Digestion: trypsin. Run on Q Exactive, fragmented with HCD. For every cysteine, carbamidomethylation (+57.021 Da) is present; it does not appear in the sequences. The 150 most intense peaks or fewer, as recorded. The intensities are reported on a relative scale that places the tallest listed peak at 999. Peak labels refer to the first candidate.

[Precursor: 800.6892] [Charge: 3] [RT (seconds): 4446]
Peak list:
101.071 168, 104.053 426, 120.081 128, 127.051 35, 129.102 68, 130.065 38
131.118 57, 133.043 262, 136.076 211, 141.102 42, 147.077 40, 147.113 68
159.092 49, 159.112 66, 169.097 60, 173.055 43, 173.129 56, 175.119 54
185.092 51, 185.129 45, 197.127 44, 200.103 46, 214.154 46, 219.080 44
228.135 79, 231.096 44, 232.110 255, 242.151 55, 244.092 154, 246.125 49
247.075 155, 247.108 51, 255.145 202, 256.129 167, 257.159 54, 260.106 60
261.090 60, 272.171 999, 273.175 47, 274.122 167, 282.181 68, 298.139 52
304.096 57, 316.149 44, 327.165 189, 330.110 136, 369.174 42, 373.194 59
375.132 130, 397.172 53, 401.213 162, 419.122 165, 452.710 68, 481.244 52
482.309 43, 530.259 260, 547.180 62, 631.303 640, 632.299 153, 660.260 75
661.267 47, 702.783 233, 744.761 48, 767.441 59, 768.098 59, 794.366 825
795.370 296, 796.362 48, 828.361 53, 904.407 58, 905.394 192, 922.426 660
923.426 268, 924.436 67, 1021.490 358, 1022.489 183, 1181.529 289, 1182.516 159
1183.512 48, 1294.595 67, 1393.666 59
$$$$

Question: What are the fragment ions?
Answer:
101.071  immonium Q
104.053  immonium M
133.043  immonium C(cam)
136.076  immonium Y
173.055  b2+
175.119  y1+
214.154  int. QI-CO
219.080  int. DM-CO
228.135  int. VQ
231.096  int. TE
232.110  int. CV-CO
242.151  int. QI
244.092  int. DQ
246.125  int. LC-CO
247.075  int. DM
255.145  y2-NH3+
260.106  int. CV
261.090  int. ME
272.171  y2+
273.175  y2+ isotope
274.122  int. LC
298.139  int. ESV-H2O
304.096  b3+
316.149  int. ESV
375.132  int. MDQ
401.213  y3+
419.122  b4+
452.710  y7-H2O++
530.259  y4+
547.180  b5+
631.303  y5+
660.260  b6+
661.267  b6+ isotope
794.366  y6+
795.370  y6+ isotope
796.362  y13-H2O++
904.407  y7-H2O+
905.394  y7-NH3+
922.426  y7+
923.426  y7+ isotope
924.436  y7+ 2nd isotope
1021.490  y8+
1022.489  y8+ isotope
1181.529  y9+
1294.595  y10+
1393.666  y11+

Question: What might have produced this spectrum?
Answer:
#1 GDMDQIMESVLCVQYTEEPR	high, 99%

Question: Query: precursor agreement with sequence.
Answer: The error is +0.6 ppm, given a calculated m/z of 800.6887.

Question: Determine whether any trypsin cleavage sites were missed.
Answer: Missed cleavages: none.